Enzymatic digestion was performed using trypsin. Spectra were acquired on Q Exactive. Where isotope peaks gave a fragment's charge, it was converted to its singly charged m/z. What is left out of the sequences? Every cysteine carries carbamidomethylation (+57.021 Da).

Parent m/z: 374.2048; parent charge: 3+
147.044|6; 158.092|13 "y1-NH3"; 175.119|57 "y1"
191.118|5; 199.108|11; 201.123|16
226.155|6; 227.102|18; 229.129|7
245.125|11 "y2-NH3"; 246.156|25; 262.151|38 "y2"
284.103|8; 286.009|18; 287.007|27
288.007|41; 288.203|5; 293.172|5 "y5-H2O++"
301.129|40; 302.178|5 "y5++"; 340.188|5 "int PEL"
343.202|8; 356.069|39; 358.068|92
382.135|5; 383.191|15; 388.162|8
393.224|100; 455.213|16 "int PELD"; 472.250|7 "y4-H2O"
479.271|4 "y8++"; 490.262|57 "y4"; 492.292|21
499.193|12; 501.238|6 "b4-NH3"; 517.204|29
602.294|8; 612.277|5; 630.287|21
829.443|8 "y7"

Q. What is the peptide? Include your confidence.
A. YKPELDLSR, 99%

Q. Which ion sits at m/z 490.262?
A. The signal at m/z 490.262 corresponds to y4, namely the last 4 residues (DLSR), charge 1+.

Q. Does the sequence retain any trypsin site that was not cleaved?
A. None.

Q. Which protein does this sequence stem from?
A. Nucleolar GTP-binding protein 2 (ngp-1, Q9XXN4), residues 190 to 198.